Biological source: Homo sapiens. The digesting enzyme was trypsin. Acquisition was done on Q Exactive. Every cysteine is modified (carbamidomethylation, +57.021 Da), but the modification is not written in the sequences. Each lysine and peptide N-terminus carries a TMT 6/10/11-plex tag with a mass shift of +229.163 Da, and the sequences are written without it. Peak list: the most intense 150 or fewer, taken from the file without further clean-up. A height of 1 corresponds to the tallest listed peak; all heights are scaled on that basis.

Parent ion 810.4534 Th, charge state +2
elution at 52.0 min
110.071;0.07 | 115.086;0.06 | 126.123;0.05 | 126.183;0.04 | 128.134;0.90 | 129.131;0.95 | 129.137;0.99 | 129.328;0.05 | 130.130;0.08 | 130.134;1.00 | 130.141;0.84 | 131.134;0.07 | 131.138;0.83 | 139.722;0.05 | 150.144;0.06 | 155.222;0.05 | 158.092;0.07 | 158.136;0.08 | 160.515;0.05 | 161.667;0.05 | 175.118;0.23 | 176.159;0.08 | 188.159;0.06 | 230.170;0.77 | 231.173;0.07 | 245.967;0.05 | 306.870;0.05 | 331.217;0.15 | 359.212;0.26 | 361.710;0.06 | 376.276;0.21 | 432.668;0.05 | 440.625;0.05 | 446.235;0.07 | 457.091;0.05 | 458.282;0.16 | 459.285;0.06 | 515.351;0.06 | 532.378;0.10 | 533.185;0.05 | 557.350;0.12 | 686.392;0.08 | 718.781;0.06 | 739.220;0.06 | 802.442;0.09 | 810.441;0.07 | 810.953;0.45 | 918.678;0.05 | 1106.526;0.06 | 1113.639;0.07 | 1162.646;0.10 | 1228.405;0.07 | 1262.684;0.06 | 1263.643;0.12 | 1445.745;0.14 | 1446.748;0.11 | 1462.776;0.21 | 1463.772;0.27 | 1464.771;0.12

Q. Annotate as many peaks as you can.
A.
mz,ion
376.28,y1
532.38,y2
359.21,b1
458.28,b2
557.35,b3
686.39,b4
515.35,y2-NH3
331.22,a1
230.17,whole tag
126.12,reporter
128.13,reporter
129.13,reporter
129.14,reporter
130.13,reporter
130.13,reporter
130.14,reporter
131.13,reporter
131.14,reporter
231.17,whole tag 13C
459.29,b2 13C

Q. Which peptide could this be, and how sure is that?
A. EVVESEGERK - 99%

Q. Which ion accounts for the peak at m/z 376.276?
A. The annotation at m/z 376.276 is y1, which stands for the last residue (K), charge 1+.

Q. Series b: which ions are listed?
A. b1, b2, b3 and b4.

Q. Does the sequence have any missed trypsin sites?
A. 1 in total, after R9.